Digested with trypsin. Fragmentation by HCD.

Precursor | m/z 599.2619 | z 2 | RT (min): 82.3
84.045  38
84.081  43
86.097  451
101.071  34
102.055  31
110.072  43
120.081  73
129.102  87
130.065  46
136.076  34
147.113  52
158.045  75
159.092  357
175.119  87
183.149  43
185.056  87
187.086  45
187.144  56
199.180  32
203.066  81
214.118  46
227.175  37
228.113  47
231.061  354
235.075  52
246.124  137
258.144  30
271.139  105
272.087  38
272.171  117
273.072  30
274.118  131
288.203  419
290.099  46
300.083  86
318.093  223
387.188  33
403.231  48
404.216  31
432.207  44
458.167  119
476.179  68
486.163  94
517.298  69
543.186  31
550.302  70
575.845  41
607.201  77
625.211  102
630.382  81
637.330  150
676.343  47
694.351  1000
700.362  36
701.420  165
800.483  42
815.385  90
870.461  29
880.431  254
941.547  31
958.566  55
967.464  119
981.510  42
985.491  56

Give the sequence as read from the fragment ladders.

Precursor m/z 599.2619, charge 2+, neutral mass 1196.509 Da.

Stepping through the y ions from the C-terminus, beginning from water plus a proton (19.018):
y1 175.119: +156.101 = R
y2 288.203: +113.084 = L/I
y3 403.231: +115.028 = D
y4 550.302: +147.071 = F
y5 637.330: +87.028 = S
y6 694.351: +57.021 = G
y7 880.431: +186.080 = W
y8 967.464: +87.033 = S
Taking the last y ion from MH+ leaves 230.05 = possibly D + D

Reading the b ions from the N-terminus, with a proton (1.007) as the start:
b2 231.061: +230.054 = possibly D + D
b3 318.093: +87.032 = S

From these steps alone: <230.054>SWGSFDLR. L = Leu or Ile.

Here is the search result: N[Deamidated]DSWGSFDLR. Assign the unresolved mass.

N[Deamidated]D weighs 230.054, for the gap of 230.054.
Calculated mass 1196.510 Da; observed 1196.509 Da.

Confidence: 99%
Ions assigned: {"y1": 175.119, "y2": 288.203, "y3": 403.231, "y4": 550.302, "y5": 637.330, "y6": 694.351, "y7": 880.431, "y8": 967.464, "b2": 231.061, "b3": 318.093, "y6-H2O": 676.343, "y7-NH3^2+": 432.207, "b3-H2O": 300.083, "b4-H2O": 486.163, "b5-H2O": 543.186, "a2": 203.066, "a3": 290.099, "int SW-CO": 246.124, "int SW": 274.118, "imm. L/I": 86.097, "imm. F": 120.081, "imm. W": 159.092}